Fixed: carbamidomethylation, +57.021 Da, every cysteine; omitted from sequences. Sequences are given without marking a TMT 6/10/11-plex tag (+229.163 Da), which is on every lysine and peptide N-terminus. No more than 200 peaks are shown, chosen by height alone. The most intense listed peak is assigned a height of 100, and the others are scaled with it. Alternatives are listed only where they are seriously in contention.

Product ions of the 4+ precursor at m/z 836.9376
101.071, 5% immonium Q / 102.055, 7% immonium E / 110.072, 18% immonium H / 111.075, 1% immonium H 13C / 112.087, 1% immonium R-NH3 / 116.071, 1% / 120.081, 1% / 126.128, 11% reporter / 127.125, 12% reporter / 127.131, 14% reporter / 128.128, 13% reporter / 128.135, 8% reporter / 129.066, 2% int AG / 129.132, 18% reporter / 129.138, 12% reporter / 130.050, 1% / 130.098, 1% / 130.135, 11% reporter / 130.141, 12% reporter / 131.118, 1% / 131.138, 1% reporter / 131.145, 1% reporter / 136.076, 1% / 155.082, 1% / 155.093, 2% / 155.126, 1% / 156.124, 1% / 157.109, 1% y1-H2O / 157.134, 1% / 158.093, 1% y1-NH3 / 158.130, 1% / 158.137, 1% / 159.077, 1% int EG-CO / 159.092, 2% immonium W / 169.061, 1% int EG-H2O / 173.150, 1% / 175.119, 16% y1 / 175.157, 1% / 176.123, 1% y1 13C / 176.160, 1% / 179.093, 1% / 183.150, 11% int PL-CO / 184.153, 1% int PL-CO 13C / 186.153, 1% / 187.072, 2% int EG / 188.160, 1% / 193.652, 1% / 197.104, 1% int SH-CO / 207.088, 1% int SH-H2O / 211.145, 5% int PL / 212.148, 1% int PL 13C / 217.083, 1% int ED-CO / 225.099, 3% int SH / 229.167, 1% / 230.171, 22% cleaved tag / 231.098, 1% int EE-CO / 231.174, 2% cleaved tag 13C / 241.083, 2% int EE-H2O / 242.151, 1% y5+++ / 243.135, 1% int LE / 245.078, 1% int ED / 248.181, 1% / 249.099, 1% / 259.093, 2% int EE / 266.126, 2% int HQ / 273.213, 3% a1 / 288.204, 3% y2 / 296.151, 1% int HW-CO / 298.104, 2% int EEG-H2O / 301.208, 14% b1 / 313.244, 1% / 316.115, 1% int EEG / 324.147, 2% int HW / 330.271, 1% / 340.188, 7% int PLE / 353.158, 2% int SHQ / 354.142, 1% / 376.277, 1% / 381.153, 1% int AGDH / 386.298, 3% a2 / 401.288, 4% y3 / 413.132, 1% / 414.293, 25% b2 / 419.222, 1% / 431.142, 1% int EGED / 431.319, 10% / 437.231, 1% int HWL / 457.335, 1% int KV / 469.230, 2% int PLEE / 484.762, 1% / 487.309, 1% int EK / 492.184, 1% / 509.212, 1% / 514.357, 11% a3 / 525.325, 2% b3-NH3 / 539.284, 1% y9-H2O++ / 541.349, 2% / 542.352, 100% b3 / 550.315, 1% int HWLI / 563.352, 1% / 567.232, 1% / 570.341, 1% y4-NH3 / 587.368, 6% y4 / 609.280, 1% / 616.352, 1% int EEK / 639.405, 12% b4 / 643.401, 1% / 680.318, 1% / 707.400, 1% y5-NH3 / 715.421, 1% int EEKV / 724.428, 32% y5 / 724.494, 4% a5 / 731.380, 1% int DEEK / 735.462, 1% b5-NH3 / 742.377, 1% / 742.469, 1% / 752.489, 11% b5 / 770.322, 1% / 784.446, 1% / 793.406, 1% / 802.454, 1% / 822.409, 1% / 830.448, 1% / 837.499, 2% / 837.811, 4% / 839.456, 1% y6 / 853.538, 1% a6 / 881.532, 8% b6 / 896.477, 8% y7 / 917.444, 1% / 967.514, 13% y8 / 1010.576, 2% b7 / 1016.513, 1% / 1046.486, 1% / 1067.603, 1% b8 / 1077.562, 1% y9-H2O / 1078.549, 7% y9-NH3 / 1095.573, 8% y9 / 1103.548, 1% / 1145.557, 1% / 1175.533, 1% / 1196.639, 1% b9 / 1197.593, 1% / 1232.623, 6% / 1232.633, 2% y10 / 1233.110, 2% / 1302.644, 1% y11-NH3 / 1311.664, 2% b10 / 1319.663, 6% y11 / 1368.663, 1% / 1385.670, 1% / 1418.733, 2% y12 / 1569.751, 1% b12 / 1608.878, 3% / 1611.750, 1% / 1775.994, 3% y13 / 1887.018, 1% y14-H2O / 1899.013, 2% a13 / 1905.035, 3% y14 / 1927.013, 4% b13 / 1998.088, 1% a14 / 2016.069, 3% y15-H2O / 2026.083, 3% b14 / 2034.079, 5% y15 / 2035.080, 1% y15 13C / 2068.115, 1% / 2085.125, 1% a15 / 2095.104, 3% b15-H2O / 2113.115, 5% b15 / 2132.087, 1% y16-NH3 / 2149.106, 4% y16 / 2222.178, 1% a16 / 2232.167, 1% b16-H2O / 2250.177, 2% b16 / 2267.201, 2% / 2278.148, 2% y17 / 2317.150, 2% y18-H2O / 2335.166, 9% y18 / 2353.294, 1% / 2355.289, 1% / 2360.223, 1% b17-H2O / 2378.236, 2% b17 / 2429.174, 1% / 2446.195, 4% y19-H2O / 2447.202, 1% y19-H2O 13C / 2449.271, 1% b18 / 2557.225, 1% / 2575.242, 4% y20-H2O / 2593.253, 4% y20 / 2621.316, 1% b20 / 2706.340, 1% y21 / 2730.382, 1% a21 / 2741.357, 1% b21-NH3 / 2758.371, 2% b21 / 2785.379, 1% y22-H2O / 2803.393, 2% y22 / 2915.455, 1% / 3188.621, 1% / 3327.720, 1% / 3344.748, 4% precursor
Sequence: ALQPLEEGEDEEKVSHQAGDHWLIR, 99%
Mods: only the fixed ones | Formula: C141[13C]8H232N38[15N]2O47 | Monoisotopic mass: 3343.7203 Da | Matched intensity: 89% | Bond coverage: 24 of 24 | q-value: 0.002 | Protein match: Major vault protein (MVP, Q14764) | Organism: Homo sapiens | Neutral mass: 3343.721 Da

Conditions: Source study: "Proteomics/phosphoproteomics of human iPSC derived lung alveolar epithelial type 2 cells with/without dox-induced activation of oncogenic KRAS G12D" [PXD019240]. Organism: Homo sapiens. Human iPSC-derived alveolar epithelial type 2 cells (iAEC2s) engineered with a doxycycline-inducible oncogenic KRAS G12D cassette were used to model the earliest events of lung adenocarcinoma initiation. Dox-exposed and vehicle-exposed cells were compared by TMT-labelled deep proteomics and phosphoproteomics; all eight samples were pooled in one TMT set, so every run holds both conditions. Experimental condition: strain: iPSC line with NKX2-1 GFP and SFTPC tdTomato reporters; material: iPSC-derived alveolar epithelial type 2 cells; genotype: doxycycline-inducible KRAS G12D in AAVS1; extract: whole proteome; tmt mix: doxycycline vs vehicle. Protease for the digest: trypsin. Measurements were performed with Q Exactive HF-X as the instrument. Peaks come from MaxQuant's processed lists, in which most multiply charged fragments are given as 1+.